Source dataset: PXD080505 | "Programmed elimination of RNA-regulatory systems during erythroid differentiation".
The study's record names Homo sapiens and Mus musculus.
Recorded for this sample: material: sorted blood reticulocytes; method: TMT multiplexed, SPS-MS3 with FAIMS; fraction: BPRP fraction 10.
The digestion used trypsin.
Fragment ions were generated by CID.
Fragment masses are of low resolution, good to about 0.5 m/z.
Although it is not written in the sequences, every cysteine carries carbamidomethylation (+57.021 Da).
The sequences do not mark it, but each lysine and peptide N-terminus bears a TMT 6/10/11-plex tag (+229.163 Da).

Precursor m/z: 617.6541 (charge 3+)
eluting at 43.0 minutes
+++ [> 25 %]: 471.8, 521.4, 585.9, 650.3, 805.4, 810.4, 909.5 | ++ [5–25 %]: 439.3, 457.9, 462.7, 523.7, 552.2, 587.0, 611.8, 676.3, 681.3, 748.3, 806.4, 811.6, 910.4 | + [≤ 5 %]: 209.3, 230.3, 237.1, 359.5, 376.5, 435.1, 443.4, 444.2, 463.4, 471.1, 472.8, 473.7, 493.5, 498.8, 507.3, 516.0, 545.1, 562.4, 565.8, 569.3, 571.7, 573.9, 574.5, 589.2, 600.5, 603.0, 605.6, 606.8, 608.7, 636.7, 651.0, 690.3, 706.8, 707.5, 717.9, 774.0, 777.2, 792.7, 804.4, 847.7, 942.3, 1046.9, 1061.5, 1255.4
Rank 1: ELFGEHVEEITYR [99%]
Modifications: only the fixed ones; Elemental formula: C81[13C]4H128N19[15N]O26; Mass error: -0.5 ppm; Bond coverage: 8 of 12; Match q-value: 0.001; Taxon: Mus musculus; Residues whose order the peaks leave open: E1-L2, F3-G4, T11-R13
Fragment assignments: y_3 at 439.3 | b_6-H2O²⁺ at 462.7 | b_6²⁺ at 471.8 | b_7²⁺ at 521.4 | y_8²⁺ at 523.7 | y_4 at 552.2 | b_8²⁺ at 585.9 | precursor-H2O³⁺ at 611.8 | b_9²⁺ at 650.3 | b_4 at 676.3 | y_5 at 681.3 | y_11²⁺ at 690.3 | b_10²⁺ at 706.8 | b_11-H2O²⁺ at 748.3 | b_5 at 805.4 | b_5 iso1 at 806.4 | y_6 at 810.4 | y_7 at 909.5 | y_7 iso1 at 910.4